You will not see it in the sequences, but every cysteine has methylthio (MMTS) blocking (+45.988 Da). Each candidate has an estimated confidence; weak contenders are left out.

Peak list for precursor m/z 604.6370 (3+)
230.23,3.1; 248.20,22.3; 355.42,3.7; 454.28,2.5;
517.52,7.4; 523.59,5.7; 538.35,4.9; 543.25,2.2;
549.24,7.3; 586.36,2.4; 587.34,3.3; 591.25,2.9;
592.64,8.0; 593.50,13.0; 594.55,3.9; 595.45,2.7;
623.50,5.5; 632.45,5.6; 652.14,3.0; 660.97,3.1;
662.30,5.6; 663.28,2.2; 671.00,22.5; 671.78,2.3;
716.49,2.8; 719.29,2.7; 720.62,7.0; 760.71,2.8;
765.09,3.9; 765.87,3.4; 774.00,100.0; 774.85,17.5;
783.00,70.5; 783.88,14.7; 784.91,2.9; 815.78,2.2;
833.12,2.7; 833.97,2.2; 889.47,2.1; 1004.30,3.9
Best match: EDQVHQGLDKLGEDTK
Probability correct: 90%
Calculated mass: 1810.8697 Da | Mass error: +10.7 ppm | Bond coverage: 7 of 15 | Source protein: Uncharacterized protein (BEMITA_LOCUS3668, A0A9P0A4H1) | Residues: 30-45 | Precursor neutral mass: 1810.889 Da | Stretches of unproven order: E1-Q3, H5-Q6, G7-K10, E13-D14, T15-K16
Assignments: y2-H2O = 230.23, y2 = 248.20, y10 2+ = 538.35, y5 = 549.24, b5-H2O = 591.25, y11-H2O 2+ = 593.50, b11 2+ = 632.45, b12 2+ = 660.97, y6 = 662.30, y6 isotope = 663.28, y12 2+ = 671.00, b6-H2O = 719.29, y13 2+ = 720.62, b14-H2O 2+ = 774.00, b14 2+ = 783.00

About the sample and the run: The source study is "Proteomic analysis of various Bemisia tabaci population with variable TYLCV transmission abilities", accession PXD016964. The biological material was derived from Bemisia tabaci. Recorded for this sample: material: whole adult insects; medium: cotton seedlings. Proteins were subjected to digestion with trypsin. Instrument used: LTQ Orbitrap Velos. Fragment masses are of low resolution, good to about 0.5 m/z.